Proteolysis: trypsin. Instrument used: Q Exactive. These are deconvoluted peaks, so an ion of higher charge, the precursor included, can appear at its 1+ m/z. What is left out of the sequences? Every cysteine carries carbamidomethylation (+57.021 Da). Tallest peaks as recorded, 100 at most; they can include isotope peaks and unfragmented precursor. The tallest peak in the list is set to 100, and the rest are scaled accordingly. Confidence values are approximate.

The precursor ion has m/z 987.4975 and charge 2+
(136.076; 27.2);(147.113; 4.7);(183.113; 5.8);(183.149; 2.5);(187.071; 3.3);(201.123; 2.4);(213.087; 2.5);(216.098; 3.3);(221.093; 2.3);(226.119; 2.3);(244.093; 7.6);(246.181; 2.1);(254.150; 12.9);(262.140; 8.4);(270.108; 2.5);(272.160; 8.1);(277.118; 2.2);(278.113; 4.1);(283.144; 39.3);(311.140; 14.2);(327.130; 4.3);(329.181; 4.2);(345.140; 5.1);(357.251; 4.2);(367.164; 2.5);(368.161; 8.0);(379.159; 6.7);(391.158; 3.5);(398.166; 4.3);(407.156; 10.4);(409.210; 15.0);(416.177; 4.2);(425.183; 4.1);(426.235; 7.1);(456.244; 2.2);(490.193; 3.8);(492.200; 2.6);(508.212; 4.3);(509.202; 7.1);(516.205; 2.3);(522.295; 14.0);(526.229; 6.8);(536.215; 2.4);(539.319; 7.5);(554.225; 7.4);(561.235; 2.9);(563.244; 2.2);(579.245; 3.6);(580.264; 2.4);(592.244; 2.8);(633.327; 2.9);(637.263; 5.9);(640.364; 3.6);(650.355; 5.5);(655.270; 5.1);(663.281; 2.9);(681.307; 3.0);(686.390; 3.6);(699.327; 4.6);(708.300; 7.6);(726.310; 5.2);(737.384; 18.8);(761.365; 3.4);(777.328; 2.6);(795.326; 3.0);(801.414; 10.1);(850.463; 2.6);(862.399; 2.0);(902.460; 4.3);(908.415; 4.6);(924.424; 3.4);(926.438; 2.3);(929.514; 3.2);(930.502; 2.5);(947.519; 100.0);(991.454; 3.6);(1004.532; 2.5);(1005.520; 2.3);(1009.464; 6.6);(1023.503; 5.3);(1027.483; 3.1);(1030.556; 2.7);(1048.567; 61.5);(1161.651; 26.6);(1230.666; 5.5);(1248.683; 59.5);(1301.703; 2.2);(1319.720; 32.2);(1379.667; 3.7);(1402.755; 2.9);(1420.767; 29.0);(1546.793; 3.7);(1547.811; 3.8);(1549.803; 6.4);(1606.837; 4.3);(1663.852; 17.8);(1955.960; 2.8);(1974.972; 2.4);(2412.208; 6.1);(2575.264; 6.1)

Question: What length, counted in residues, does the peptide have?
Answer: The peptide is 18 residues long.

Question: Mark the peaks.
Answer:
* 136.076 = imm. Y
* 147.113 = y1+
* 183.113 = SL-H2O internal
* 187.071 = GE internal
* 201.123 = SL internal
* 216.098 = SQ internal
* 221.093 = YG internal
* 244.093 = GGE internal
* 254.150 = ASL-H2O internal
* 262.140 = y2+
* 272.160 = ASL internal
* 278.113 = YGG internal
* 283.144 = a2+
* 311.140 = b2+
* 329.181 = LSQ internal
* 345.140 = GGET internal
* 368.161 = b3+
* 407.156 = YGGE internal
* 409.210 = y3+
* 425.183 = b4+
* 426.235 = PLSQ internal
* 522.295 = y4+
* 526.229 = a5+
* 536.215 = b5-H2O+
* 539.319 = PLSQL internal
* 554.225 = b5+
* 633.327 = y5-NH3+
* 637.263 = b6-H2O+
* 650.355 = y5+
* 655.270 = b6+
* 686.390 = PLSQLF internal
* 708.300 = b7-H2O+
* 726.310 = b7+
* 737.384 = y6+
* 795.326 = b8-H2O+
* 850.463 = y7+
* 908.415 = b9-H2O+
* 929.514 = y8-H2O+
* 930.502 = y8-NH3+
* 947.519 = y8+
* 1009.464 = b10-H2O+
* 1027.483 = b10+
* 1030.556 = y9-H2O+
* 1048.567 = y9+
* 1161.651 = y10+
* 1230.666 = y11-H2O+
* 1248.683 = y11+
* 1301.703 = y12-H2O+
* 1319.720 = y12+
* 1402.755 = y13-H2O+
* 1420.767 = y13+
* 1549.803 = y14+
* 1606.837 = y15+
* 1663.852 = y16+

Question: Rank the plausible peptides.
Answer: FYGGETASLTPLSQLFDK [0.99]

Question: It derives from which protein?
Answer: Rab GDP dissociation inhibitor (NEMVEDRAFT_v1g163393, A7RW44), residues 38 to 55.

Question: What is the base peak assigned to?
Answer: The ion y8+ gives the peak at m/z 947.519; it corresponds to the last 8 residues (PLSQLFDK), charge 1+.

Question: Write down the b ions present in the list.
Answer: b2, b3, b4, b5, b6, b7 and b10.